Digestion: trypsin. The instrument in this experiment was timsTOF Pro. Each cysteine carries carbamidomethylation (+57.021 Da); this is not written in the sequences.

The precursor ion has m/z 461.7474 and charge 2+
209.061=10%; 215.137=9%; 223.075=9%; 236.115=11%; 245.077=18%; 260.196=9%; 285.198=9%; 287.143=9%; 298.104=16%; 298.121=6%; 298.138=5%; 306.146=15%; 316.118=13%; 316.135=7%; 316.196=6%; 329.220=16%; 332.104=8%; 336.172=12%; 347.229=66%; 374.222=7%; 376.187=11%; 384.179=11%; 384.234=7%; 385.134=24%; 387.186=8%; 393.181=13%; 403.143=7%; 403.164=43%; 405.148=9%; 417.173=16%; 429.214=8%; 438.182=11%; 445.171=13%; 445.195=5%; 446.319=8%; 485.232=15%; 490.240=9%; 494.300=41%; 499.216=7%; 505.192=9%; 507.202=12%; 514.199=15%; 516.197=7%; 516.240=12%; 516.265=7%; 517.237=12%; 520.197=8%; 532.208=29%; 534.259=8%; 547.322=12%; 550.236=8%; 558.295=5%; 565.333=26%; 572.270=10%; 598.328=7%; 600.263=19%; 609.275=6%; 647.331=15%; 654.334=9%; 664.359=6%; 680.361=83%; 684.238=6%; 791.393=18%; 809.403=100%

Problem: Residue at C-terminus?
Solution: Lysine, K.

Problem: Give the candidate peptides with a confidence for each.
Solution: LEDAFSLK
ID confidence: near certain, 99%

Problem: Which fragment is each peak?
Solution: 809.403 y(7), 680.361 y(6), 347.229 y(3), 494.300 y(4), 565.333 y(5), 791.393 y(7)-H2O, 329.220 y(3)-H2O, 306.146 internal AFS, 547.322 y(5)-H2O, 215.137 a(2), 260.196 y(2)

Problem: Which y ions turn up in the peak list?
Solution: y2, y3, y4, y5, y6 and y7.